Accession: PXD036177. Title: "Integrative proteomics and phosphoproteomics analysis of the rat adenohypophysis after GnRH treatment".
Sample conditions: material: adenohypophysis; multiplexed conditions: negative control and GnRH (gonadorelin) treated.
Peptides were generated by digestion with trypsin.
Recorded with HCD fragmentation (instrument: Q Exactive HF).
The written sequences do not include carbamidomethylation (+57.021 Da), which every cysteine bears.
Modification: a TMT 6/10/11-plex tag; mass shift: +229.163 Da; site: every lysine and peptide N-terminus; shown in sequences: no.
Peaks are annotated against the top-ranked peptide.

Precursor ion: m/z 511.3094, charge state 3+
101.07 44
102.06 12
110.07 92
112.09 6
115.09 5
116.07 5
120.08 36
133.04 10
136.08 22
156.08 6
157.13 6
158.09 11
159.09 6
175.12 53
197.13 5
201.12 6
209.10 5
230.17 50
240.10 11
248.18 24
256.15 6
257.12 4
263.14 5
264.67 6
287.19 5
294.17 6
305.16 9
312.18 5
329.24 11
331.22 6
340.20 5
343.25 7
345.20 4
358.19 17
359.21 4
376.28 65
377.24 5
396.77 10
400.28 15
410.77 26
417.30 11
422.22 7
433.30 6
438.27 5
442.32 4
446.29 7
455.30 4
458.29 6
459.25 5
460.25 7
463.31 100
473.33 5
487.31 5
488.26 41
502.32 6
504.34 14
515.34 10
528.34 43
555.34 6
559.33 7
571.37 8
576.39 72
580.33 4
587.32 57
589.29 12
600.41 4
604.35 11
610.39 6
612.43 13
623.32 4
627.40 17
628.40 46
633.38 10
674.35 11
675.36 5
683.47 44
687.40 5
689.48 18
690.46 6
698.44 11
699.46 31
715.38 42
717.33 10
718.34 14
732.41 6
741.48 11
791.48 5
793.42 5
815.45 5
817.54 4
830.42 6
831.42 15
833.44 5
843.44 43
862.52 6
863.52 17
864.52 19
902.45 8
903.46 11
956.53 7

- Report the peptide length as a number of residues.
  It contains 9 residues.

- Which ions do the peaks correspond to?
  376.28 -> y1 +K, 463.31 -> y2 +S, 576.39 -> y3 +L, 689.48 -> y4 +L, 817.54 -> y5 +Q, 359.21 -> b1 +E, 488.26 -> b2 +E, 587.32 -> b3 +V, 715.38 -> b4 +Q, 843.44 -> b5 +Q, 956.53 -> b6 +L, 446.29 -> y2-NH3, 331.22 -> a1, 460.25 -> a2, 559.33 -> a3, 815.45 -> a5, 101.07 -> immonium Q, 102.06 -> immonium E, 230.17 -> intact tag

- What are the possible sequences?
  EEVQQLLSK (99%)

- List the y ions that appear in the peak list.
  y1, y2, y3, y4 and y5.